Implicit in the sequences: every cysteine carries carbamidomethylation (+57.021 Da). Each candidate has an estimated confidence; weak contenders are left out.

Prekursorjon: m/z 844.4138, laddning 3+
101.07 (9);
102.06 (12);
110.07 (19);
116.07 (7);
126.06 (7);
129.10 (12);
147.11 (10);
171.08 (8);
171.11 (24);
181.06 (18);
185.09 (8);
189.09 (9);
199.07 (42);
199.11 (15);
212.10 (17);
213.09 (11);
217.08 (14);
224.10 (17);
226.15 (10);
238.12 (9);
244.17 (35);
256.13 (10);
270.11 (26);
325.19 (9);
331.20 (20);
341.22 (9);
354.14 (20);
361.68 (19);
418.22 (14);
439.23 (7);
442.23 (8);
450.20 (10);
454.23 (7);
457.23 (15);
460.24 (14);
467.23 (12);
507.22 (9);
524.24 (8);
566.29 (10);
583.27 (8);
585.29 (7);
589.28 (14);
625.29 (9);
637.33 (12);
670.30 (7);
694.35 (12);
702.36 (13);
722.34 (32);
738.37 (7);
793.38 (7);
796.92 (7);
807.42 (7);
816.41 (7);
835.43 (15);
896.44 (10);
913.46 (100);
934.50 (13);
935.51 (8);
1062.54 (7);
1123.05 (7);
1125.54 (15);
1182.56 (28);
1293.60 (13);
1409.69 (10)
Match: ESAPTGITDHIVQGPDPNLEESPK (0.99)
PTMs: none | Calculated monoisotopic mass: 2530.2187 Da | Precursor error: +0.3 ppm | Explained intensity: 70% | Cleavages seen: 12 of 23 | From protein: OCIA domain-containing protein 1 (OCIAD1, Q9NX40) | Organism: Homo sapiens | Residues whose order the peaks leave open: E1-S2, A3-I11, V12-Q13, P15-D16
Explained peaks:
immonium Q: 101.07
a(1): 102.06
immonium H: 110.07
y(1)-H2O: 129.10
y(1): 147.11
int. GI: 171.11
int. SP: 185.09
a(2): 189.09
b(2)-H2O: 199.07
int. PT: 199.11
int. PN: 212.10
int. PD: 213.09
b(2): 217.08
y(2)-H2O: 226.15
int. SAP-H2O: 238.12
y(2): 244.17
int. SAP: 256.13
b(3)-H2O: 270.11
int. PNL: 325.19
y(3): 331.20
int. IVQ: 341.22
int. TDH: 354.14
y(4)-H2O: 442.23
int. PNLE: 454.23
y(8)^2: 457.23
y(4): 460.24
int. ITDH: 467.23
y(11)-NH3^2: 583.27
int. PTGITD: 585.29
y(5): 589.28
int. PNLEES: 670.30
y(6): 702.36
y(7): 816.41
y(8)-NH3: 896.44
y(8): 913.46
y(10): 1125.54
y(11): 1182.56
y(12)-NH3: 1293.60
y(13): 1409.69

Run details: Sampled organism(s): Homo sapiens. Method used for fragmentation: HCD.